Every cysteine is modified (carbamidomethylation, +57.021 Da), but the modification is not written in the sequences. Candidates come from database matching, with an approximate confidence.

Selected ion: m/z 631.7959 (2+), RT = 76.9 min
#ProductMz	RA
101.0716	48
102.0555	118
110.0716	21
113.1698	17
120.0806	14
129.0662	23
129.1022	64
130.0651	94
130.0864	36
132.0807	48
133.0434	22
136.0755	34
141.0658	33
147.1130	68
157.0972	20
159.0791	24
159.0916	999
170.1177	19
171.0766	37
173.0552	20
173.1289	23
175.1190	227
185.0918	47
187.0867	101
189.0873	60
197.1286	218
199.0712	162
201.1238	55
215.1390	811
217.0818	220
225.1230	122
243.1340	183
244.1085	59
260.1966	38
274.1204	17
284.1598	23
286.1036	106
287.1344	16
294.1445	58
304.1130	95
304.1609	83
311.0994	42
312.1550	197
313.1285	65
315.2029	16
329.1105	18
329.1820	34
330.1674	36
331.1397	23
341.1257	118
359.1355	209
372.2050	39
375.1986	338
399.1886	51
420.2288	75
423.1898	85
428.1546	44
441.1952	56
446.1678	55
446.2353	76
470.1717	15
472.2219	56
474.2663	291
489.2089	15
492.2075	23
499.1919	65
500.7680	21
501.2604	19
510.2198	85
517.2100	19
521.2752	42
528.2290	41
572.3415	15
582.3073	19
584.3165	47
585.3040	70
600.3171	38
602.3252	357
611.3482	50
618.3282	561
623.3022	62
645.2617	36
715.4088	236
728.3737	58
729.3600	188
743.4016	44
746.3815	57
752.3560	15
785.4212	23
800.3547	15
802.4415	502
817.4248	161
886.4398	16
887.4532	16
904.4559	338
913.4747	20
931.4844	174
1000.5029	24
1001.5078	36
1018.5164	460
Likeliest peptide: N(+0.98)GWSAQPTCIK
Confidence: firm
Calculated monoisotopic mass: 1261.5761 Da | Precursor mass error: +0.9 ppm | Explained intensity: 33% | Backbone bonds with an ion: 9 of 10 | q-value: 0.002 | Neutral mass: 1261.577 Da
Ion assignments: imm Q 101.0716, y1-H2O 129.1022, y1-NH3 130.0864, imm C(cam) 133.0434, y1 147.1130, imm W 159.0916, b2 173.0552, y2 260.1966, internal SAQ 287.1344, a3 331.1397, b3-H2O 341.1257, b3 359.1355, y3 420.2288, b4-H2O 428.1546, b4 446.1678, internal PTCI 472.2219, b5-H2O 499.1919, y4 521.2752, y5-H2O 600.3171, y5 618.3282, b6 645.2617, y6-H2O 728.3737, y6-NH3 729.3600, y6 746.3815, y7 817.4248, y8-H2O 886.4398, y8 904.4559

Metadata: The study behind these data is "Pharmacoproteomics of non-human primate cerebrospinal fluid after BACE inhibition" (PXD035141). Source species: Macaca mulatta. Sample conditions: material: cerebrospinal fluid. The proteins underwent trypsin digestion. Which instrument and fragmentation? Q Exactive and HCD.